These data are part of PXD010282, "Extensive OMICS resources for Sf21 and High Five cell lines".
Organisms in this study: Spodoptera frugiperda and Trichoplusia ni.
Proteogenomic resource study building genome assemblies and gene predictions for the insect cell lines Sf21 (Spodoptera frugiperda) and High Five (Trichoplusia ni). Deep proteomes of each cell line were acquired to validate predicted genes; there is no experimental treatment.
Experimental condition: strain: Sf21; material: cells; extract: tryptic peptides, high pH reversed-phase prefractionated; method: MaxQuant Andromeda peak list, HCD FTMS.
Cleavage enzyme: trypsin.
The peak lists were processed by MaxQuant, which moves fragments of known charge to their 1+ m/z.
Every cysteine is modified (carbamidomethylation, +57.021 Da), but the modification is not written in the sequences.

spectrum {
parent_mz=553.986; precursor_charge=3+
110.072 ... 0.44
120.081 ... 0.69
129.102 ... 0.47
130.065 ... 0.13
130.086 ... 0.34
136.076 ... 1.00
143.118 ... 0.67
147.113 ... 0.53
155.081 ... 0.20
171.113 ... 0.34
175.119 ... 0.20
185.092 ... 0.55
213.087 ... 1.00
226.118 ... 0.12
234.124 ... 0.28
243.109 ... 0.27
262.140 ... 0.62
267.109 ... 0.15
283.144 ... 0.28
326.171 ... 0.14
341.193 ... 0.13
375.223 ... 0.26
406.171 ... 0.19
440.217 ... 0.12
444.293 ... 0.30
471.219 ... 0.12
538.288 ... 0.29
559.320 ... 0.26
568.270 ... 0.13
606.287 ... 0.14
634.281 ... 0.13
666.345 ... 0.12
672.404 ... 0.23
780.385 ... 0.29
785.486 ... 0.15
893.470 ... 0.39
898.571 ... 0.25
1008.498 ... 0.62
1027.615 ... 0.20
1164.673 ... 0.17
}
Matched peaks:
y(1)	175.119
y(4)	444.293
y(5)	559.320
y(6)	672.404
y(7)	785.486
y(8)	898.571
y(9)	1027.615
y(10)	1164.673
b(2)	171.113
a(2)	143.118
int(VPE)	326.171
int(PEHEL)	606.287
imm. H	110.072
Candidate: GIVPEHELILDAVVR
Probability correct: 99%
Modifications: none | Calculated mass: 1658.9356 Da | Backbone bonds with an ion: 9 of 14 | Measured neutral mass: 1658.936 Da